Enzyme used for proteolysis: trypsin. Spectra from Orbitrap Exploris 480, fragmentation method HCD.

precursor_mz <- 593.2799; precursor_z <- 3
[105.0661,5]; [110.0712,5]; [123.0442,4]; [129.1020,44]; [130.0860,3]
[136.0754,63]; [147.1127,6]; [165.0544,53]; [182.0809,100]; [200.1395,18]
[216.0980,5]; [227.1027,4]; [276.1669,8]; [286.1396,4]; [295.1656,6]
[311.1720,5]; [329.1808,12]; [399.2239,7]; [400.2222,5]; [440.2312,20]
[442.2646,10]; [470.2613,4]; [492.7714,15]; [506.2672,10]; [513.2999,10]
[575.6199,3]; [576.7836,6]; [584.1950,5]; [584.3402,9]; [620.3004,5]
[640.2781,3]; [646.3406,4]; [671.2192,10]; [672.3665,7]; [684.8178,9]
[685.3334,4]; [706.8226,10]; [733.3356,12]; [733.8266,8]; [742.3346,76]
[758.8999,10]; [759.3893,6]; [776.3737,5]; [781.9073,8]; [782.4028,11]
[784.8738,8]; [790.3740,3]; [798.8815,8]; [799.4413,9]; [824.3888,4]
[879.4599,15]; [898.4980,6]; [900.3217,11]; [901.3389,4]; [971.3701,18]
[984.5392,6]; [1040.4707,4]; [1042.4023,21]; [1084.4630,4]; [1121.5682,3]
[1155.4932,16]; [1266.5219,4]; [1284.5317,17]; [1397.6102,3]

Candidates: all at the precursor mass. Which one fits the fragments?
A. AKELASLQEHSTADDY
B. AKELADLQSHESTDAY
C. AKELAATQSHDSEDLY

Option: C; peptide: AKELAATQSHDSEDLY. Ion types: b and y; matched: 6 for A, 6 for B and 12 for C.

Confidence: 99%
Peak annotations:
182.0809: y(1)
295.1656: y(2)
200.1395: b(2)
329.1808: b(3)
442.2646: b(4)
513.2999: b(5)
584.3402: b(6)
576.7836: b(11)^2
620.3004: b(12)^2
684.8178: b(13)^2
742.3346: b(14)^2
798.8815: b(15)^2
311.1720: b(3)-18
733.3356: b(14)-18^2
733.8266: b(14)-17^2
790.3740: b(15)-17^2
216.0980: internal-QS
110.0712: H immonium
136.0754: Y immonium